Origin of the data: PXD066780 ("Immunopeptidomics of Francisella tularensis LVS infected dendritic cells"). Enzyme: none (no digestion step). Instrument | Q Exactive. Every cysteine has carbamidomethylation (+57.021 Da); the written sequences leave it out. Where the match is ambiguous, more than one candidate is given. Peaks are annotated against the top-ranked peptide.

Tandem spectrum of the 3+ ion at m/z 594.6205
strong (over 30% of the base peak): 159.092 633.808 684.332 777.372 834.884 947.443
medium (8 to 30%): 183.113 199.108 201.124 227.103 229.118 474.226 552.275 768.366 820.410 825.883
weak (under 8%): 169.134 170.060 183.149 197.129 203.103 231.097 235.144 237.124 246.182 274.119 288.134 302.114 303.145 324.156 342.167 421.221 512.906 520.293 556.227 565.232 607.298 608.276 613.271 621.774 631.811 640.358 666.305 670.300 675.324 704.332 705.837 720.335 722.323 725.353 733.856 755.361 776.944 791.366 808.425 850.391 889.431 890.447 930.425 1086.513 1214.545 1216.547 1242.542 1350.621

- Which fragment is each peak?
  666.31: y6; 850.39: y8; 947.44: y9; 474.23: y9²⁺; 552.28: y10²⁺; 633.81: y11²⁺; 684.33: y12²⁺; 777.37: y13²⁺; 834.88: y14²⁺; 229.12: b2; 930.43: y9-NH3; 1086.51: y10-NH3; 1350.62: y12-NH3; 675.32: y12-H2O²⁺; 768.37: y13-H2O²⁺; 825.88: y14-H2O²⁺; 201.12: a2; 203.10: TE-CO internal; 231.10: TE internal; 274.12: DW-CO internal; 288.13: WT internal; 302.11: DW internal; 421.22: TYR internal; 607.30: WTYR internal; 159.09: immonium W

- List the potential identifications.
  IDWTYRPPSSSRTES
Posterior probability: 0.99

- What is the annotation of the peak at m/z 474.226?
  m/z 474.226 = y9²⁺; the last 9 residues (PPSSSRTES), charge 2+.

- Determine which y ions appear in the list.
  y6, y8, y9, y10, y11, y12, y13 and y14.